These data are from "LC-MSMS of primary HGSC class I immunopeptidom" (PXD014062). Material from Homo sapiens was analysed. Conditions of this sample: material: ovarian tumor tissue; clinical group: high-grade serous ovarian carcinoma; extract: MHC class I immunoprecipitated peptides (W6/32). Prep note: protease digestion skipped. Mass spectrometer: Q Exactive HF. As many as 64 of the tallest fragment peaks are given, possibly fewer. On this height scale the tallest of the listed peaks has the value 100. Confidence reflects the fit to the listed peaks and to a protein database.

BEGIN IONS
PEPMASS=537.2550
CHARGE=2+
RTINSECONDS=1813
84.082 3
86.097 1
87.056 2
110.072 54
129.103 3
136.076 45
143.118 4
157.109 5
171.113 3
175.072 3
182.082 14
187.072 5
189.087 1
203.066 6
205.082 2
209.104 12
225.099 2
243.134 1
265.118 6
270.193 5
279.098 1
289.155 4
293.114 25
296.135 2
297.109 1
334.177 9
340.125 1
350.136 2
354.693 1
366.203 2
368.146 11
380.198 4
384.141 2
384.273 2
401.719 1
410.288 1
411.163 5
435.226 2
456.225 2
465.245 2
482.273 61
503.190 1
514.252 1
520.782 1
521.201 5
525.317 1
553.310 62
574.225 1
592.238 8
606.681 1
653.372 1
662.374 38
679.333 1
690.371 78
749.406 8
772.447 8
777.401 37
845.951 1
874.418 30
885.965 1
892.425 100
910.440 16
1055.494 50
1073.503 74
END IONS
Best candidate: RLPDAHSDY
Confidence: 99%
Modified residues: none
Molecular formula: C46H68N14O16
Monoisotopic mass: 1072.4938 Da
Share of listed intensity explained: 79%
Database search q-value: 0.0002
Protein's organism: Homo sapiens
Observed mass: 1072.495 Da
Matched peaks: b8 = 892.425 | b6 = 690.371 | precursor = 1073.503 | b5 = 553.310 | b4 = 482.273 | imm. H = 110.072 | imm. Y = 136.076 | a6 = 662.374 | b7 = 777.401 | b8-H2O = 874.418 | y1 = 182.082 | AH internal = 209.104 | y5 = 592.238 | a7 = 749.406 | SD internal = 203.066 | DA internal = 187.072 | b2 = 270.193 | y4 = 521.201 | DAHS internal = 411.163 | b7-H2O^2 = 380.198 | SD-CO internal = 175.072 | y3 = 384.141 | b4-NH3 = 465.245 | AHS internal = 296.135 | HS internal = 225.099 | y5-H2O = 574.225 | imm. L/I = 86.097 | y2 = 297.109 | a5 = 525.317 | HSD internal = 340.125 | y4-H2O = 503.190 | y2-H2O = 279.098